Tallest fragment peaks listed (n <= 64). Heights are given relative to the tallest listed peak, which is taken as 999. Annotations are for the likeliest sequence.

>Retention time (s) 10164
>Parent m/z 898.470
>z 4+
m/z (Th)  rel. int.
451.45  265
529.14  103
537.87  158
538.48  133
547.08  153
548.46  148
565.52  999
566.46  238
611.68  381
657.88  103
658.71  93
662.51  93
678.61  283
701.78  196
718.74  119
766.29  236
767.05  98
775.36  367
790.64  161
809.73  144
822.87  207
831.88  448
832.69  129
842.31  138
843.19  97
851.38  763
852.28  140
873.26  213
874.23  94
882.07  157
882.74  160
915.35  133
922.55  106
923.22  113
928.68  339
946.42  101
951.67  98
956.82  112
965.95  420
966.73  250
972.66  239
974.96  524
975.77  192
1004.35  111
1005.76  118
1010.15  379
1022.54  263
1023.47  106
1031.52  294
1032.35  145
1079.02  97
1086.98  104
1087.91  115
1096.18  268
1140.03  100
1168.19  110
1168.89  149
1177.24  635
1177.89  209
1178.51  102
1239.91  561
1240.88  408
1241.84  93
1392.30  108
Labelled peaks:
m/z 451.45: y1
m/z 565.52: y2
m/z 678.61: y3
m/z 809.73: y4
m/z 701.78: y9++
m/z 851.38: y12++
m/z 915.35: y13++
m/z 965.95: y14++
m/z 1079.02: y16++
m/z 662.51: b3
m/z 790.64: b4
m/z 1005.76: b6
m/z 1239.91: b8
m/z 831.88: b12++
m/z 882.07: b13++
m/z 946.42: b14++
m/z 974.96: b15++
m/z 1031.52: b16++
m/z 548.46: y2-NH3
m/z 873.26: b13-H2O++
m/z 566.46: y2 iso1
m/z 1240.88: b8 iso1
Leading candidate: [TMTpro]-EDLQTNSFPVLLTQGLESNDFEMLNK[TMTpro]
Chance of being right: 99%
Next best: none
PTMs: a TMTpro tag on the N-terminus and a TMTpro tag on K26
Calculated monoisotopic mass: 3589.8471 Da
Matched intensity: 48%
Bonds covered: 15 of 25
Precursor neutral mass: 3589.851 Da
Residues the ladder does not order: E1-L3, T5-N6, S7-F8, P9-V10, S18-E22

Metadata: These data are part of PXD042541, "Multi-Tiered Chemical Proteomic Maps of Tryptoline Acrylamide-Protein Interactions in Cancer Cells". Origin (species): Homo sapiens. Sample details: strain: Ramos; material: cells. Digestion enzyme: trypsin. Precursors were fragmented using CID. Expect fragment mass errors of up to 0.5 m/z.